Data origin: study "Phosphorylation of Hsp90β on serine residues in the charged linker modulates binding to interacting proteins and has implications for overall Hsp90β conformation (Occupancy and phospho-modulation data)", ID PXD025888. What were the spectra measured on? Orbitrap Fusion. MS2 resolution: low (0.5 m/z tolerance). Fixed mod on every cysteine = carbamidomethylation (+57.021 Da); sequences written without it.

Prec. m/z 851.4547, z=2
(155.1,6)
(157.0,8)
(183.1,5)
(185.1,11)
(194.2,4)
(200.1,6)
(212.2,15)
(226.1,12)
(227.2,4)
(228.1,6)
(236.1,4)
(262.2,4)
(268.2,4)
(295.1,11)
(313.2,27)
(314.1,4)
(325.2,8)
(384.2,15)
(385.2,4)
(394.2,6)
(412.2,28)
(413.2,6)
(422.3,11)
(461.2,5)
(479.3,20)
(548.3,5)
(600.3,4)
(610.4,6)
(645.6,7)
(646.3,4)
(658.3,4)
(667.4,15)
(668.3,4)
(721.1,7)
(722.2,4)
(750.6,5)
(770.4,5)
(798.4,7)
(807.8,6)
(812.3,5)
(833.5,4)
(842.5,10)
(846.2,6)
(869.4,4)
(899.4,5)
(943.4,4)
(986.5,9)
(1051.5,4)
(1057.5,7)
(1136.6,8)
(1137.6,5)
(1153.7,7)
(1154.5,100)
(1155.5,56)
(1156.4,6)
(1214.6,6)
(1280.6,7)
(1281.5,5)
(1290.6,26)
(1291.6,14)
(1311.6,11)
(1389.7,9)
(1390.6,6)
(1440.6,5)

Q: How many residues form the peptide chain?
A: Its length is 17 residues.

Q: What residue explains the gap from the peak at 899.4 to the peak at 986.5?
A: Delta = 87.1; match: serine (S) (residue mass 87.0).

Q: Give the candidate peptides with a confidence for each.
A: SPQVK[+8.0142]PASTMGMGPLGK[+8.0142], very high

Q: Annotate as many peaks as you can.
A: 155.1: y1, 157.0: a2, 185.1: b2, 194.2: y2-H2O, 212.2: y2, 295.1: b3-H2O, 313.2: b3, 325.2: y3, 384.2: a4, 394.2: b4-H2O, 412.2: b4, 413.2: b4 M+1, 422.3: y4, 461.2: y5-H2O, 479.3: y5, 548.3: b5, 610.4: y6, 667.4: y7, 668.3: y7 M+1, 798.4: y8, 807.8: y16++, 842.5: prec-H2O++, 899.4: y9, 986.5: y10, 1057.5: y11, 1136.6: y12-H2O, 1154.5: y12, 1155.5: y12 M+1, 1280.6: b13, 1281.5: b13 M+1, 1290.6: y13, 1291.6: y13 M+1, 1389.7: y14, 1390.6: y14 M+1

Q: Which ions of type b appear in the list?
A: b2, b3, b4, b5 and b13.

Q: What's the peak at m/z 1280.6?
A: The ion b13 gives the peak at m/z 1280.6; it corresponds to the first 13 residues (SPQVKPASTMGMG), charge 1+.

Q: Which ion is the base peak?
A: The ion y12 accounts for m/z 1154.5: the last 12 residues (PASTMGMGPLGK), charge 1+.